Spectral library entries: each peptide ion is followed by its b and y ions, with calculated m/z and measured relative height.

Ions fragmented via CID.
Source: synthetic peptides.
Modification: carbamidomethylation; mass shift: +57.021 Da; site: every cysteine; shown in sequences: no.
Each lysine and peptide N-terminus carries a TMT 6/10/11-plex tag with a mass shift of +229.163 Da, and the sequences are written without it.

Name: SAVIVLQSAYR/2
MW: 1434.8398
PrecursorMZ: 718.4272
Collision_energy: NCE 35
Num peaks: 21
312.66 10 y5++
317.20 300 b1
338.18 40 y2
388.24 559 b2
409.22 40 y3
475.28 30 y8++
487.31 839 b3
496.25 150 y4
600.39 879 b4
624.31 180 y5
699.46 999 b5
737.39 370 y6
812.54 470 b6
836.46 639 y7
940.60 250 b7
949.55 909 y8
1027.63 120 b8
1048.61 390 y9
1098.67 60 b9
1119.65 400 y10
1261.74 110 b10

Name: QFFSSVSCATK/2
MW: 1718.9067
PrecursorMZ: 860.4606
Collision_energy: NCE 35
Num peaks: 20
358.23 529 b1
376.28 320 y1
477.32 470 y2
505.30 509 b2
548.36 230 y3
652.37 509 b3
708.39 310 y4
739.40 380 b4
795.42 999 y5
826.43 390 b5
894.49 300 y6
925.50 370 b6
981.52 460 y7
1012.53 210 b7
1068.56 799 y8
1172.56 100 b8
1215.62 579 y9
1243.60 160 b9
1344.65 230 b10
1362.69 709 y10

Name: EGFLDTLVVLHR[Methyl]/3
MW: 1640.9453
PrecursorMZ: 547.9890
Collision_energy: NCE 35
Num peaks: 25
189.13 90 y1
220.14 20 y3++
269.68 90 y4++
319.21 160 y5++
326.19 310 y2
375.75 80 y6++
416.23 10 b2
426.28 140 y7++
439.28 669 y3
483.79 60 y8++
538.35 999 y4
540.33 30 y9++
563.30 210 b3
637.41 989 y5
676.39 210 b4
727.42 190 b11++
750.50 130 y6
791.41 340 b5
851.55 40 y7
892.46 480 b6
966.57 20 y8
1005.55 340 b7
1104.61 100 b8
1203.68 30 b9
1316.77 20 b10